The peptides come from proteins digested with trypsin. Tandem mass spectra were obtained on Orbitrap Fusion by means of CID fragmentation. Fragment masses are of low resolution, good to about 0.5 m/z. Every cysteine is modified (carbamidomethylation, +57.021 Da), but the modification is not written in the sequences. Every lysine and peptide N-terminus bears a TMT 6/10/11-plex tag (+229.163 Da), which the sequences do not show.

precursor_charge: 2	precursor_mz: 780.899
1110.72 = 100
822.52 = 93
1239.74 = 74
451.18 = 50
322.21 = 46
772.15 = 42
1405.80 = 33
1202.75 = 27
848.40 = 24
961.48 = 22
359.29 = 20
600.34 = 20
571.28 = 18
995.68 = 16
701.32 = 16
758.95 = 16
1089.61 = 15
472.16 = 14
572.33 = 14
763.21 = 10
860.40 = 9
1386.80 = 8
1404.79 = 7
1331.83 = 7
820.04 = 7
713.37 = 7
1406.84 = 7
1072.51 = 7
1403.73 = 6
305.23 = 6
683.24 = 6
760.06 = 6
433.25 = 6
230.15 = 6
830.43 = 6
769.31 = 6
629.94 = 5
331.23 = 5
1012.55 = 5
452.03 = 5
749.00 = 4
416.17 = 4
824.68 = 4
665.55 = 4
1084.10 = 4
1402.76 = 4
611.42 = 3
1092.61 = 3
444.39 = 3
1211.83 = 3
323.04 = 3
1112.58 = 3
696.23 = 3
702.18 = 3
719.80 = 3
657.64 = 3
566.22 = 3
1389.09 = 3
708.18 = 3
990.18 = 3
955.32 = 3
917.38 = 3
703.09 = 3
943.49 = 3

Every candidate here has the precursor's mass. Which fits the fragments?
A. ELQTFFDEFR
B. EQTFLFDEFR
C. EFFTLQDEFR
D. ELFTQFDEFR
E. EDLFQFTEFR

Option A.

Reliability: 99%
Identified fragments:
* 305.23 = y2-NH3
* 322.21 = y2
* 331.23 = a1
* 359.29 = b1
* 433.25 = y3-H2O
* 444.39 = a2
* 451.18 = y3
* 452.03 = y3+i
* 472.16 = b2
* 566.22 = y4
* 600.34 = b3
* 701.32 = b4
* 702.18 = b4+i
* 713.37 = y5
* 772.15 = prec-H2O(2+)
* 830.43 = b5-H2O
* 848.40 = b5
* 860.40 = y6
* 943.49 = y7-H2O
* 961.48 = y7
* 995.68 = b6
* 1072.51 = y8-NH3
* 1089.61 = y8
* 1092.61 = b7-H2O
* 1110.72 = b7
* 1202.75 = y9
* 1239.74 = b8
* 1386.80 = b9